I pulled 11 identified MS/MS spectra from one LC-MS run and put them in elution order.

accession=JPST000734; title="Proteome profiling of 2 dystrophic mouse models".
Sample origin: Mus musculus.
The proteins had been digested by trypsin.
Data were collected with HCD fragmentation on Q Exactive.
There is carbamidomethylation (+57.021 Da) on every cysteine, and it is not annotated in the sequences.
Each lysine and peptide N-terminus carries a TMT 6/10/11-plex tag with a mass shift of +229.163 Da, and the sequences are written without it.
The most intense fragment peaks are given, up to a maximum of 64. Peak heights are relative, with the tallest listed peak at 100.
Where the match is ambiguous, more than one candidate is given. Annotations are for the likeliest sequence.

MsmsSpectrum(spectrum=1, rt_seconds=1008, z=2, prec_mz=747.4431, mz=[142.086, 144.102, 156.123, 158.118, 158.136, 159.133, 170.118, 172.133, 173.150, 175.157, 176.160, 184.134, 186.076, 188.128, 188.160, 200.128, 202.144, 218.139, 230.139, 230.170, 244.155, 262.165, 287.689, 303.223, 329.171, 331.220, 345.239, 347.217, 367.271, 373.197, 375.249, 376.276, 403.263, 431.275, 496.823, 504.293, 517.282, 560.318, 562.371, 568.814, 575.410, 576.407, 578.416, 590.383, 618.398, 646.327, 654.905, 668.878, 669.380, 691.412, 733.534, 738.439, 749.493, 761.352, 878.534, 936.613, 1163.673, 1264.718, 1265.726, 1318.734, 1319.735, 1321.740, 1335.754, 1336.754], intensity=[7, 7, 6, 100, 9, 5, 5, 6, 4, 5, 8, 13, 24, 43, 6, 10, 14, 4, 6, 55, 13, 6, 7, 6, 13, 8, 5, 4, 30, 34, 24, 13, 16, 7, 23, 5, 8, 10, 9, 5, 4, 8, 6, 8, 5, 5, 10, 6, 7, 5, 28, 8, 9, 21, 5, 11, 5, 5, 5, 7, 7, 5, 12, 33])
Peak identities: {"230.170": "whole tag", "303.223": "a1", "331.220": "b1", "376.276": "y1", "517.282": "b3", "646.327": "b4", "733.534": "y2", "738.439": "p-H2O++", "761.352": "b5", "1163.673": "y6"}
Possible peptides:
1) TGEEDKK, 0.90

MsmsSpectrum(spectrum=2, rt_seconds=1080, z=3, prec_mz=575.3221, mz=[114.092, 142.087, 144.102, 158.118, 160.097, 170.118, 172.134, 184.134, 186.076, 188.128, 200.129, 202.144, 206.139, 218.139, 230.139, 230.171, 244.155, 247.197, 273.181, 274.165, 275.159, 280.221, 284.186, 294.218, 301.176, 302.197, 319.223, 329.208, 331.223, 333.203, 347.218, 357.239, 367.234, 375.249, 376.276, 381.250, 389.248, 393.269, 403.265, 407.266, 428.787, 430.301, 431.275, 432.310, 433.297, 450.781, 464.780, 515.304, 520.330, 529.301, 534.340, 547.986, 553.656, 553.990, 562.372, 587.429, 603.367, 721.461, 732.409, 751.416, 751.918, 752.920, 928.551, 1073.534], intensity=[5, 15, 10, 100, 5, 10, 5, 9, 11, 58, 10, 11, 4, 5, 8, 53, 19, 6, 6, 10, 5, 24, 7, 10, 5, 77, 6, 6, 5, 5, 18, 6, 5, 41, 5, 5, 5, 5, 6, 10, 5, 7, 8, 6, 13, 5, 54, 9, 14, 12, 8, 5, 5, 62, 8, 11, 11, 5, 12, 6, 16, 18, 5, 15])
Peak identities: {"230.171": "whole tag", "294.218": "b1++", "376.276": "y1", "407.266": "b3++", "433.297": "y2", "464.780": "b4++", "520.330": "y3", "529.301": "b5++", "553.990": "p-CH4SO+++", "587.429": "b1", "603.367": "y4-CH4SO", "732.409": "y5-CH4SO", "928.551": "b4", "1073.534": "y8-CH4SO"}
Possible peptides:
1) KPEDEM[Oxidation]SGK, 0.90

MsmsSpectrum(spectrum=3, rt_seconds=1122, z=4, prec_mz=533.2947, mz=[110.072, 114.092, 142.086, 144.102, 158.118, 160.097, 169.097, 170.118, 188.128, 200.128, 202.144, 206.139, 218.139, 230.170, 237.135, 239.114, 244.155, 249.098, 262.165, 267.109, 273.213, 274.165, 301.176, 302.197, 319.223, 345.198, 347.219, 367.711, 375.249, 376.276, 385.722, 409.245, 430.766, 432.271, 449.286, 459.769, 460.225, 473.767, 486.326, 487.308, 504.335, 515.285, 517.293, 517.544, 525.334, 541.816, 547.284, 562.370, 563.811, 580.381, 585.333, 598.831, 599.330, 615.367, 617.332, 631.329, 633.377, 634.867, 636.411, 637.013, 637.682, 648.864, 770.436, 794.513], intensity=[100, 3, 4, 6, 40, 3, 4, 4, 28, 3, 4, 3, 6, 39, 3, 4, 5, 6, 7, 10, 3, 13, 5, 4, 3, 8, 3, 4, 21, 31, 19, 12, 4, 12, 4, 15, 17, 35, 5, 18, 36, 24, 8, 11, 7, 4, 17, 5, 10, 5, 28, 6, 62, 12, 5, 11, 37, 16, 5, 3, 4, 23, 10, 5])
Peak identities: {"110.072": "imm. H", "169.097": "internal PA", "230.170": "whole tag", "237.135": "internal VH", "239.114": "internal HE-CO", "244.155": "y2-NH3++", "249.098": "internal HE-H2O", "267.109": "internal HE", "345.198": "b1", "376.276": "y1", "385.722": "y4++", "409.245": "b3++", "460.225": "b2", "473.767": "b4++", "486.326": "y2-H2O", "487.308": "y2-NH3", "504.335": "y2", "517.293": "p-CH4SO++++", "517.544": "p-CH4SO++++ iso1", "547.284": "b5++", "615.367": "y3-H2O", "631.329": "b7++", "633.377": "y3", "770.436": "y4"}
Possible peptides:
1) DDKEM[Oxidation]PAVHEQK, 0.99

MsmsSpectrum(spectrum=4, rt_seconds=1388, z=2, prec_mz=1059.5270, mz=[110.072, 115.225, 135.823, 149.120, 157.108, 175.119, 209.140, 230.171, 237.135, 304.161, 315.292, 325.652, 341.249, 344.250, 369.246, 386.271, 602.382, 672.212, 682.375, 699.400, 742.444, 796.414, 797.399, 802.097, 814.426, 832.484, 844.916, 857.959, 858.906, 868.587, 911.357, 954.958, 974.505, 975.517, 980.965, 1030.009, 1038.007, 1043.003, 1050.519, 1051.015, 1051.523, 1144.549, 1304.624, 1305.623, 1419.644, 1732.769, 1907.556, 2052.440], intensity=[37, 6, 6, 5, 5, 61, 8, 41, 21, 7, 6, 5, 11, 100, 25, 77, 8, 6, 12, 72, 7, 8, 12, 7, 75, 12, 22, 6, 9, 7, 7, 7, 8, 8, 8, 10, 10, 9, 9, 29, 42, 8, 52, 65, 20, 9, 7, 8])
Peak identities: {"110.072": "imm. H", "157.108": "y1-H2O", "175.119": "y1", "209.140": "internal HV-CO", "230.171": "whole tag", "237.135": "internal HV", "304.161": "y2", "386.271": "b1", "682.375": "b4-NH3", "699.400": "b4", "796.414": "b5-H2O", "797.399": "b5-NH3", "814.426": "b5", "974.505": "y8", "975.517": "y8 iso1", "1050.519": "p-H2O++", "1051.015": "p-NH3++", "1051.523": "p-NH3++ iso1", "1144.549": "b9", "1304.624": "y12", "1305.623": "y12 iso1", "1419.644": "y13", "1732.769": "y16"}
Possible peptides:
1) RPTDDGGSEITGYHVER, 0.90

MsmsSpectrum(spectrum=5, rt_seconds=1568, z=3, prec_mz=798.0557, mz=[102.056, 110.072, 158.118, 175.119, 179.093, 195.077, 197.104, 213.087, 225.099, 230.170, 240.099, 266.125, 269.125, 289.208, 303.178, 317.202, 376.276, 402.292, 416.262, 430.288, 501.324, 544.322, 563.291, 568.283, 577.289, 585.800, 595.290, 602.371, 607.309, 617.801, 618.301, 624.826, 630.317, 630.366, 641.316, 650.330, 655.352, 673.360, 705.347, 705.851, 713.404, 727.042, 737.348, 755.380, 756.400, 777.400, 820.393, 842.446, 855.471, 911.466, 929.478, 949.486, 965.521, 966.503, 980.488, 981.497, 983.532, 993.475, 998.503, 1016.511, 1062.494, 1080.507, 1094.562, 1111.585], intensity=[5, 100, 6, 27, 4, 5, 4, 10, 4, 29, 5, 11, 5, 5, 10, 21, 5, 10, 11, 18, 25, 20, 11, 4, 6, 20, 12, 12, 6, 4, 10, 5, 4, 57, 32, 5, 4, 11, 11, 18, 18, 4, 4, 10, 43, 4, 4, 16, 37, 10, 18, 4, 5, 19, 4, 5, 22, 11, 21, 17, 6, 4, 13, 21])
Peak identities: {"102.056": "imm. E", "110.072": "imm. H", "175.119": "y1", "230.170": "whole tag", "289.208": "a1", "303.178": "y2", "317.202": "b1", "402.292": "a2", "416.262": "y3", "430.288": "b2", "501.324": "b3", "544.322": "y4", "602.371": "a4", "630.366": "b4", "655.352": "y5-H2O", "673.360": "y5", "713.404": "b5-CH4SO", "737.348": "b11++", "756.400": "y6-CH4SO", "777.400": "b5", "820.393": "y6", "842.446": "b6-CH4SO", "855.471": "y7-CH4SO", "929.478": "b7-CH4SO", "983.532": "y8-CH4SO", "993.475": "b7", "1016.511": "b8-CH4SO", "1062.494": "b8-H2O", "1080.507": "b8", "1111.585": "y9-CH4SO"}
Possible peptides:
1) SLAEM[Oxidation]ESSHQQVM[Oxidation]EQLQR, 0.99

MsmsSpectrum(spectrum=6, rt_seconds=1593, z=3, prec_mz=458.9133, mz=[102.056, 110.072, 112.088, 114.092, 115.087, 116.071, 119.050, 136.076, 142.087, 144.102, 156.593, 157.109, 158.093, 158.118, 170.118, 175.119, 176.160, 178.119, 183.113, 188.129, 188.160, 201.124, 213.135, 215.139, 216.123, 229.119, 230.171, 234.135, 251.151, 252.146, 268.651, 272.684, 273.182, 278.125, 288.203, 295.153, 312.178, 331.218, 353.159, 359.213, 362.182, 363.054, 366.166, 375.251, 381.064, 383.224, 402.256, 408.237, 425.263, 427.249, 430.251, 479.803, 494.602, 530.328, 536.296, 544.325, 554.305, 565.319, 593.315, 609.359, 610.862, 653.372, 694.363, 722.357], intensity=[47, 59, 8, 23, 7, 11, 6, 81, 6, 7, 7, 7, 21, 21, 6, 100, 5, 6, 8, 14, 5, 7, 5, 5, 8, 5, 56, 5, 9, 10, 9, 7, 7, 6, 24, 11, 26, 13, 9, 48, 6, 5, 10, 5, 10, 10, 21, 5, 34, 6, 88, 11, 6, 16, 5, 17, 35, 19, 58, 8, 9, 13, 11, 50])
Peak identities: {"102.056": "imm. E", "110.072": "imm. H", "112.088": "imm. R-NH3", "136.076": "imm. Y", "156.593": "y2++", "157.109": "y1-H2O", "158.093": "y1-NH3", "175.119": "y1", "201.124": "internal EV-CO", "213.135": "y3++", "229.119": "internal EV", "230.171": "whole tag", "251.151": "internal IH", "268.651": "y4-H2O++", "295.153": "y2-NH3", "312.178": "y2", "331.218": "a1", "359.213": "b1", "402.256": "a2", "408.237": "y3-NH3", "425.263": "y3", "430.251": "b2", "536.296": "y4-H2O", "554.305": "y4", "565.319": "a3", "593.315": "b3", "653.372": "y5", "694.363": "a4", "722.357": "b4"}
Possible peptides:
1) EAYEVEIHR, 0.99

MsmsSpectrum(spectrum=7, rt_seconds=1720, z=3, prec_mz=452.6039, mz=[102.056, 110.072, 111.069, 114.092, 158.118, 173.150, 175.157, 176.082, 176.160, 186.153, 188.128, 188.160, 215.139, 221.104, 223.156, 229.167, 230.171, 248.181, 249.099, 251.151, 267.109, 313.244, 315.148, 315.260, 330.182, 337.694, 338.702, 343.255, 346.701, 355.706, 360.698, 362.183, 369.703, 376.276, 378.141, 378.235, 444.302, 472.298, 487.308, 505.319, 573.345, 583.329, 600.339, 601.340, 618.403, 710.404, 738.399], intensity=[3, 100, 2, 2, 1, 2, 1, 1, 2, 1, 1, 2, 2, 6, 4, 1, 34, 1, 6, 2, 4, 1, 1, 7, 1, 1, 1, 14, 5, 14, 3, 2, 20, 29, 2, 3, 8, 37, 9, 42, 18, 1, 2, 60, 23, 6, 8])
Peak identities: {"102.056": "imm. E", "110.072": "imm. H", "223.156": "internal HL-CO", "230.171": "whole tag", "249.099": "internal EH-H2O", "251.151": "internal HL", "267.109": "internal EH", "315.260": "a1", "343.255": "b1", "360.698": "b4-H2O++", "369.703": "b4++", "376.276": "y1", "378.235": "y4++", "444.302": "a2", "472.298": "b2", "487.308": "y2-H2O", "505.319": "y2", "573.345": "a3", "583.329": "b3-H2O", "601.340": "b3", "618.403": "y3", "710.404": "a4", "738.399": "b4"}
Possible peptides:
1) LEEHLEK, 0.99

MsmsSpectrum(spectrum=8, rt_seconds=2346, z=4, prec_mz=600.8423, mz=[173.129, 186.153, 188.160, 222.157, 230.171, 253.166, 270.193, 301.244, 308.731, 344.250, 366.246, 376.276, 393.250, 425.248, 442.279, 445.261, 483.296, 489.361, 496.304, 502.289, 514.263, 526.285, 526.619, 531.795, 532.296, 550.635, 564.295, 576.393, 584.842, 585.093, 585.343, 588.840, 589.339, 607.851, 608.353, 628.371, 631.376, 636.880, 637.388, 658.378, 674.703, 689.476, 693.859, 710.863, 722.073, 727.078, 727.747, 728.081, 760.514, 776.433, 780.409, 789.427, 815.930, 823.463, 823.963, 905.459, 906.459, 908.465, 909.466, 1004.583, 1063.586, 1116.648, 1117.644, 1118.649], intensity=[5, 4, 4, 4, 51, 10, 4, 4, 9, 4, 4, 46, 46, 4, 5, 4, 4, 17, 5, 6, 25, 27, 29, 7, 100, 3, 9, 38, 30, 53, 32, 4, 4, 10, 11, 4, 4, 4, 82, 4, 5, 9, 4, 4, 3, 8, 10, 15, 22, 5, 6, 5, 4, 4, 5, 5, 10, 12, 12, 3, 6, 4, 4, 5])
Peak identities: {"230.171": "whole tag", "376.276": "y1", "425.248": "b3++", "489.361": "y2", "514.263": "internal DLRE", "564.295": "b5++", "576.393": "y3", "584.842": "p-CH4SO++++", "585.093": "p-CH4SO++++ iso1", "585.343": "p-CH4SO++++ iso2", "637.388": "y9++", "689.476": "y4", "760.514": "y5", "776.433": "y11++", "1004.583": "y7", "1063.586": "b5-CH4SO"}
Possible peptides:
1) M[Oxidation]KDYDLREDAISIK, 0.99

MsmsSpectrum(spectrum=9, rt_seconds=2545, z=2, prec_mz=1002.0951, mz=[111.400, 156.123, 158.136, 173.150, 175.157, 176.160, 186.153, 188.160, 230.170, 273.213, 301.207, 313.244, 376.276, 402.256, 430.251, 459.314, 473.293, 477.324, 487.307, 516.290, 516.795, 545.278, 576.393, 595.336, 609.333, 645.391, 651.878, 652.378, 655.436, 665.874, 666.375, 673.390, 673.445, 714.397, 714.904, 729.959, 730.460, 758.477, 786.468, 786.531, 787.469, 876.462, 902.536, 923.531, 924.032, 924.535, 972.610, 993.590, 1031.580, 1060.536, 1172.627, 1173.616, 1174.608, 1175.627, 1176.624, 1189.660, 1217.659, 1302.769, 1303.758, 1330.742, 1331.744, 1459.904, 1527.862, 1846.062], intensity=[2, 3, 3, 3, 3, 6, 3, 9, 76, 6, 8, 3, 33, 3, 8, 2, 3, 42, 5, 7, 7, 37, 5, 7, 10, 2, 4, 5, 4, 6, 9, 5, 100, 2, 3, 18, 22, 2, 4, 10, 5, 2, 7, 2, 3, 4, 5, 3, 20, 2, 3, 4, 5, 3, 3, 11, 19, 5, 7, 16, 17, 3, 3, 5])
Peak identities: {"230.170": "whole tag", "273.213": "a1", "301.207": "b1", "376.276": "y1", "402.256": "a2", "430.251": "b2", "459.314": "y2-H2O", "473.293": "internal DK", "477.324": "y2", "487.307": "internal KE", "516.290": "b5++", "516.795": "b5++ iso1", "545.278": "b3", "576.393": "y3", "609.333": "b6++", "655.436": "y4-H2O", "665.874": "b7++", "666.375": "b7++ iso1", "673.390": "internal KEW", "673.445": "y4", "714.397": "b8++", "714.904": "b8++ iso1", "729.959": "y8++", "730.460": "y8++ iso1", "786.468": "internal KEWI", "786.531": "y5", "787.469": "y9++", "902.536": "b4", "972.610": "y6", "1031.580": "b5", "1189.660": "a6", "1217.659": "b6", "1330.742": "b7", "1331.744": "b7 iso1"}
Possible peptides:
1) AEDKEWIPVTK, 0.99

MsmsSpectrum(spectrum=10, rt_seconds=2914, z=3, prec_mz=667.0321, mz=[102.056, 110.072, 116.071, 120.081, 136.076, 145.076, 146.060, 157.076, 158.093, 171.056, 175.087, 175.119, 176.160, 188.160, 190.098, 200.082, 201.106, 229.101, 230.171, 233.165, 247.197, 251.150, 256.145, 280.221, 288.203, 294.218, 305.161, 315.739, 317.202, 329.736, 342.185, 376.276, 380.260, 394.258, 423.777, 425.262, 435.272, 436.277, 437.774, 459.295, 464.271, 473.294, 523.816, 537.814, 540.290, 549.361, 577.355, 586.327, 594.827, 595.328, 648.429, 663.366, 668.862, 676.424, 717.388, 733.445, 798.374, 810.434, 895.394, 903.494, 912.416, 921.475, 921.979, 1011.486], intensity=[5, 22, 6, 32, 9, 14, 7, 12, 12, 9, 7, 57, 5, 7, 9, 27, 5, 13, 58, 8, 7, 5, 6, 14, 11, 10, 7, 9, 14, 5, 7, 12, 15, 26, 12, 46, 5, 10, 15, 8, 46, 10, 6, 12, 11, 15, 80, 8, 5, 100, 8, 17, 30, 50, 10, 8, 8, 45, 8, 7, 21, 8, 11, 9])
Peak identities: {"102.056": "imm. E", "120.081": "imm. F", "158.093": "y1-NH3", "175.119": "y1", "230.171": "whole tag", "294.218": "b1++", "305.161": "y2-NH3", "329.736": "b2++", "342.185": "internal PML", "394.258": "b3++", "435.272": "y3", "437.774": "b4++", "473.294": "b5++", "537.814": "b6++", "586.327": "b7-H2O++", "595.328": "b7++", "663.366": "y5", "668.862": "b8++", "717.388": "b9++", "810.434": "y6"}
Possible peptides:
1) KAESAEDFPMLFR, 0.99

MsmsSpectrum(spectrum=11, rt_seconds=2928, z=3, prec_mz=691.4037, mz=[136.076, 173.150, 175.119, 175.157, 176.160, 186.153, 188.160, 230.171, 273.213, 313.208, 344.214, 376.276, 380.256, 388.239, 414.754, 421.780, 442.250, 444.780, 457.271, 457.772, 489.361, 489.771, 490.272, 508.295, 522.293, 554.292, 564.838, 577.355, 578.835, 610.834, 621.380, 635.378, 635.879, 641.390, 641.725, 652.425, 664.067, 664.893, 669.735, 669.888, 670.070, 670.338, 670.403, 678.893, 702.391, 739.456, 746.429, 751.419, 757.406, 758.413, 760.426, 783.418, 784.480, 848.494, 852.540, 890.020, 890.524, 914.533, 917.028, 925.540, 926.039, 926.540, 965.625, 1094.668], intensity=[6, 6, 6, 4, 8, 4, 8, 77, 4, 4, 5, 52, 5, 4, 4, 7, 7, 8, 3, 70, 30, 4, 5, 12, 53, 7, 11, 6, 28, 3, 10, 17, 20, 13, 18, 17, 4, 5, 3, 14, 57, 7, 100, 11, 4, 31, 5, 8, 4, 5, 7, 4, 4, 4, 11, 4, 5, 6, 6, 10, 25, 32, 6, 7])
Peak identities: {"136.076": "imm. Y", "230.171": "whole tag", "376.276": "y1", "442.250": "b2-CH4SO", "489.361": "y2", "489.771": "b4++", "490.272": "b4++ iso1", "554.292": "b5++", "610.834": "b6++", "652.425": "y3", "670.070": "p-CH4SO+++", "670.403": "p-CH4SO+++ iso1", "739.456": "y4", "783.418": "b9-H2O++", "848.494": "y10++", "852.540": "y5", "914.533": "b4-CH4SO", "965.625": "y6", "1094.668": "y7"}
Possible peptides:
1) M[Oxidation]EKDELLSYIK, 0.99